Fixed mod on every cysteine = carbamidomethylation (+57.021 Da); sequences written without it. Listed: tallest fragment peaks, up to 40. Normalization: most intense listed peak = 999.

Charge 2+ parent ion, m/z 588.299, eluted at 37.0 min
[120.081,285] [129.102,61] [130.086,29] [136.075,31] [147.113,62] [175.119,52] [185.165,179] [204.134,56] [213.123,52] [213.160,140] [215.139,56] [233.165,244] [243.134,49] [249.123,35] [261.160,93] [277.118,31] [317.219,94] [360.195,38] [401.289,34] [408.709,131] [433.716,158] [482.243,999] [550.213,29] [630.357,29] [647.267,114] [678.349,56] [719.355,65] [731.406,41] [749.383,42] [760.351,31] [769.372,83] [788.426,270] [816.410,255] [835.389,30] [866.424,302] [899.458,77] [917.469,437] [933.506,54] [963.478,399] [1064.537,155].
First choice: [+42.0106]-AVPPSYSDLGK
Chance of being right: 99%
Elemental formula: C53H82N12O18
Matched intensity: 46%
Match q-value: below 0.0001
Order not fixed by the main ion series: A1-V2, S5-D8
What each peak is: y1-H2O = 129.102, y1-NH3 = 130.086, imm(Y) = 136.075, y1 = 147.113, y2 = 204.134, b2 = 213.123, y3 = 317.219, y8²⁺ = 433.716, y9²⁺ = 482.243, internal-PSYSD = 550.213, internal-PPSYSD = 647.267, y7 = 769.372, y8 = 866.424, y9 = 963.478

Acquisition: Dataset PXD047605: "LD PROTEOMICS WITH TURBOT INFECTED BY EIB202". The biological source of the sample is Scophthalmus maximus. Experimental condition: material: liver lipid droplets; time: 48 hours post-injection; treatment: PBS injection (control). The sample was digested using trypsin. Recorded with HCD fragmentation (instrument: Q Exactive HF).